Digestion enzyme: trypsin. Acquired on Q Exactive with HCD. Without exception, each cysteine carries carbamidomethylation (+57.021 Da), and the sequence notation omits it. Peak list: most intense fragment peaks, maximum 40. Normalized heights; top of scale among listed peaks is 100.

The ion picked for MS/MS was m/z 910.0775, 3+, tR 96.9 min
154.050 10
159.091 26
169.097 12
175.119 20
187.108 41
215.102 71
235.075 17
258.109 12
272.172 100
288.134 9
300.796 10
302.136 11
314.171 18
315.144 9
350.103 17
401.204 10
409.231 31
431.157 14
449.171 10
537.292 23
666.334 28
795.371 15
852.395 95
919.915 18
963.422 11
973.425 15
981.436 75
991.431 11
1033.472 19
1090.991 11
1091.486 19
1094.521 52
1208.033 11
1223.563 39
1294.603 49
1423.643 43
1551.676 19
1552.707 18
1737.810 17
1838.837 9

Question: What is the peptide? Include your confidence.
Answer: VDVSM(ox)DGGLTWQEAELEGEEQHPR
Confidence: very high, 99%
Not ruled out: none found

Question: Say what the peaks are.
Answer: 159.091: imm W; 175.119: y1; 187.108: a2; 215.102: b2; 235.075: int SM(ox); 258.109: int QE; 272.172: y2; 288.134: int TW; 302.136: int DVS; 314.171: b3; 315.144: int WQ; 350.103: int SM(ox)D; 401.204: b4; 409.231: y3; 449.171: int DVSM(ox); 537.292: y4; 666.334: y5; 795.371: y6; 852.395: y7; 919.915: y15++; 963.422: y8-H2O; 973.425: b10-H2O; 981.436: y8; 991.431: b10; 1033.472: y18++; 1090.991: y19++; 1091.486: y19++ iso1; 1094.521: y9; 1208.033: y21++; 1223.563: y10; 1294.603: y11; 1423.643: y12; 1551.676: y13; 1737.810: y14; 1838.837: y15

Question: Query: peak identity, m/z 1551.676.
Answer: m/z 1551.676 represents y13, namely the last 13 residues (QEAELEGEEQHPR), charge 1+.